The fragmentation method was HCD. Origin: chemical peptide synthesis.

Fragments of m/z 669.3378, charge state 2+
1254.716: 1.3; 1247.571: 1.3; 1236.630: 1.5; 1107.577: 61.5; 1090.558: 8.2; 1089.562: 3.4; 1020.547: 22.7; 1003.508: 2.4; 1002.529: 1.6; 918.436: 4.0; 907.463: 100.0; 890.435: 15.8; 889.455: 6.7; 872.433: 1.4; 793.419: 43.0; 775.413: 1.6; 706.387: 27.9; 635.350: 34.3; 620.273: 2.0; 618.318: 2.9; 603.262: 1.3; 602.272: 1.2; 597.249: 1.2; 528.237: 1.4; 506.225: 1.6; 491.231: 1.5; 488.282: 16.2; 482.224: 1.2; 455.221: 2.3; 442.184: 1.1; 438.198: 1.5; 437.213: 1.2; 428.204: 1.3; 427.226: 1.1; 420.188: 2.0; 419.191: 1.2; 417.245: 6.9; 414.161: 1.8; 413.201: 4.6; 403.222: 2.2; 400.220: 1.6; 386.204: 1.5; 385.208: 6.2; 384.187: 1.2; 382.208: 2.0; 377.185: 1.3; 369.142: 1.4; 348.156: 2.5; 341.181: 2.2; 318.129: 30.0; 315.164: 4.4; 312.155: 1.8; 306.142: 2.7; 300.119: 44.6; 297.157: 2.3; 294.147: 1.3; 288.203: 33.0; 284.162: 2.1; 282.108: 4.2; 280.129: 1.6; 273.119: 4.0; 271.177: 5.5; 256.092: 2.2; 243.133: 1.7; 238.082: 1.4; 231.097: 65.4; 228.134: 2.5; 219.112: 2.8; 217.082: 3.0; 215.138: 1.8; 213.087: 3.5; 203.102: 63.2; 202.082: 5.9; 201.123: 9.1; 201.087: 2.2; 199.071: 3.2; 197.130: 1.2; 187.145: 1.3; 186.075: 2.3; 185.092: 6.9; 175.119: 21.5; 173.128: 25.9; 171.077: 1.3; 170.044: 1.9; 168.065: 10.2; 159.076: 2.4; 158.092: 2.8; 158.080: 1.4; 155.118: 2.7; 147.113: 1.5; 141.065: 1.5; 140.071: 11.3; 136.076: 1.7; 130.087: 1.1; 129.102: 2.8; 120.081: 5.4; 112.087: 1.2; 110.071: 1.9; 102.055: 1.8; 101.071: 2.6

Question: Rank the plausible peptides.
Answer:
  TESINSAFAELR | 0.99

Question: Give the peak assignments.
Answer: 102.055: imm(E), 112.087: imm(R-17), 120.081: imm(F), 141.065: int(SA-18), 158.092: y1-17, 159.076: int(SA), 173.128: int(SI-28), 175.119: y1, 199.071: int(ES-18), 201.087: int(AE), 201.123: int(SI), 202.082: int(NS), 203.102: a2, 213.087: b2-18, 215.138: int(EL-28), 217.082: int(ES), 219.112: int(AF), 228.134: int(IN), 231.097: b2, 243.133: int(EL), 271.177: y2-17, 273.119: int(NSA), 288.203: y2, 297.157: int(SIN-18), 300.119: b3-18, 306.142: int(SAF), 315.164: int(SIN), 318.129: b3, 348.156: int(FAE), 377.185: int(SAFA), 386.204: int(INSA), 400.220: y3-17, 413.201: b4-18, 417.245: y3, 419.191: int(AFAE), 420.188: int(NSAF), 488.282: y4, 618.318: y5-17, 635.350: y5, 706.387: y6, 775.413: y7-18, 793.419: y7, 889.455: y8-18, 890.435: y8-17, 907.463: y8, 1002.529: y9-18, 1020.547: y9, 1089.562: y10-18, 1090.558: y10-17, 1107.577: y10, 1236.630: y11

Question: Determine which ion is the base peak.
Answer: The ion at m/z 907.463 is y8, corresponding to the last 8 residues (NSAFAELR), charge 1+.

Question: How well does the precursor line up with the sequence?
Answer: Against the calculated m/z of 669.3384, the error is -0.9 ppm.

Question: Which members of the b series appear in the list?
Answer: b2 and b3.

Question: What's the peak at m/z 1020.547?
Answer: The annotation at m/z 1020.547 is y9, which stands for the last 9 residues (INSAFAELR), charge 1+.